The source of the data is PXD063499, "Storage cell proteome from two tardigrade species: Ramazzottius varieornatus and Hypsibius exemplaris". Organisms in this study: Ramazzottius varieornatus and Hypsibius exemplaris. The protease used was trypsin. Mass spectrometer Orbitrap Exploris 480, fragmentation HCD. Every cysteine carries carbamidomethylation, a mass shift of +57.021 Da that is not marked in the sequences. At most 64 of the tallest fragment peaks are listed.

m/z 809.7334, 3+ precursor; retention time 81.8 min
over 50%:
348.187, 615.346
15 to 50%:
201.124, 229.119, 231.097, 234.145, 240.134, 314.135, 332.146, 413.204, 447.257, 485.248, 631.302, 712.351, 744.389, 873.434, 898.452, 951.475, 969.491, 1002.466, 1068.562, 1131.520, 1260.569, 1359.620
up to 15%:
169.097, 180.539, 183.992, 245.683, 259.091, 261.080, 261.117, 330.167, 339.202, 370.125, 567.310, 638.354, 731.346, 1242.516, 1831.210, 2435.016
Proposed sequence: TETVEVAPAAVVEEEEEPAVNSK (0.99)
Chemical formula: C103H167N25O42 | Precursor error: +3.4 ppm | Backbone bonds with an ion: 14 of 22 | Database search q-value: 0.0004 | Order not fixed by the main ion series: T1-E2, V4-A9, P18-A19, S22-K23
Annotated peaks: 234.145 (y2), 348.187 (y3), 447.257 (y4), 615.346 (y6), 744.389 (y7), 873.434 (y8), 1002.466 (y9), 1131.520 (y10), 1260.569 (y11), 1359.620 (y12), 231.097 (b2), 332.146 (b3), 898.452 (b9), 969.491 (b10), 1068.562 (b11), 314.135 (b3-H2O), 413.204 (b4-H2O), 712.351 (b7-H2O), 951.475 (b10-H2O), 169.097 (AP internal), 201.124 (TV internal), 229.119 (VE internal), 240.134 (APA internal), 259.091 (EE internal), 330.167 (ETV internal), 339.202 (VAPA internal), 567.310 (PAAVVE internal)